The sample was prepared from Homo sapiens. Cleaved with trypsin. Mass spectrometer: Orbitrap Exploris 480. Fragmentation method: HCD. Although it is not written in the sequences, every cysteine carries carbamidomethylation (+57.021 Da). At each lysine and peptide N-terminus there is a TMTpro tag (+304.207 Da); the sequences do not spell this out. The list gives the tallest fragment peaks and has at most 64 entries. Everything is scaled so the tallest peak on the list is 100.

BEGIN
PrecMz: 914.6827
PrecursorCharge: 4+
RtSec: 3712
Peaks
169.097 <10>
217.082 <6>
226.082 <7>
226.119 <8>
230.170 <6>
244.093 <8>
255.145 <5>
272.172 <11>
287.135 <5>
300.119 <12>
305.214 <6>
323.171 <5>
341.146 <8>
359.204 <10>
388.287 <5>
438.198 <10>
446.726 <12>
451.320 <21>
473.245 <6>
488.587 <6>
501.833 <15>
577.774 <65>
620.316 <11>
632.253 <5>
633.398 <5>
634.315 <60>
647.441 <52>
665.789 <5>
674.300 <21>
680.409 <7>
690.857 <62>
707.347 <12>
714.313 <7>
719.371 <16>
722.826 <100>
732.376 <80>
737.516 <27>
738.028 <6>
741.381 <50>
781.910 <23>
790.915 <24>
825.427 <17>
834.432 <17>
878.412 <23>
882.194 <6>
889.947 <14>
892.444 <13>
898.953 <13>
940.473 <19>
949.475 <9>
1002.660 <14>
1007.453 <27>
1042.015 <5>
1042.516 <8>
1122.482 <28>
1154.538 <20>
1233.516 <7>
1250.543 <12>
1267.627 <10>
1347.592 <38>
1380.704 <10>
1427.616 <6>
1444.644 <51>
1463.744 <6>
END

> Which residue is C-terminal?
Residue: arginine (R).

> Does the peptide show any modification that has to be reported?
None.

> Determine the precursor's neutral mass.
3654.702 Da, where the mass equals 4 times (m/z − 1.00728).

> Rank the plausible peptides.
RDNSDFDLLTVSETANEPPQDEGNSFNSPR [99%]

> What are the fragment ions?
internal SE	217.082
internal NE-H2O	226.082
internal PQ	226.119
internal NE	244.093
y2-NH3	255.145
y2	272.172
internal TAN	287.135
whole tag	305.214
internal PPQ	323.171
internal NEP	341.146
y3	359.204
internal NEPP	438.198
b5²⁺	446.726
y4	473.245
b7²⁺	577.774
y5	620.316
b8²⁺	634.315
y12-NH3²⁺	665.789
y12²⁺	674.300
b9²⁺	690.857
y6	707.347
y13-NH3²⁺	714.313
y13²⁺	722.826
b10-H2O²⁺	732.376
b10²⁺	741.381
b11-H2O²⁺	781.910
b11²⁺	790.915
b12-H2O²⁺	825.427
b12²⁺	834.432
y8	878.412
b13-H2O²⁺	889.947
b5	892.444
b13²⁺	898.953
b14-H2O²⁺	940.473
b14²⁺	949.475
y9	1007.453
b16²⁺	1042.015
b16²⁺ 13C	1042.516
y10	1122.482
b7	1154.538
y11-NH3	1233.516
y11	1250.543
b8	1267.627
y12	1347.592
b9	1380.704
y13-NH3	1427.616
y13	1444.644
b10-H2O	1463.744

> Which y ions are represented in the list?
y2, y3, y4, y5, y6, y8, y9, y10, y11, y12 and y13.

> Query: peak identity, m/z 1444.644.
m/z 1444.644 is due to y13, that is, the last 13 residues (PPQDEGNSFNSPR), charge 1+.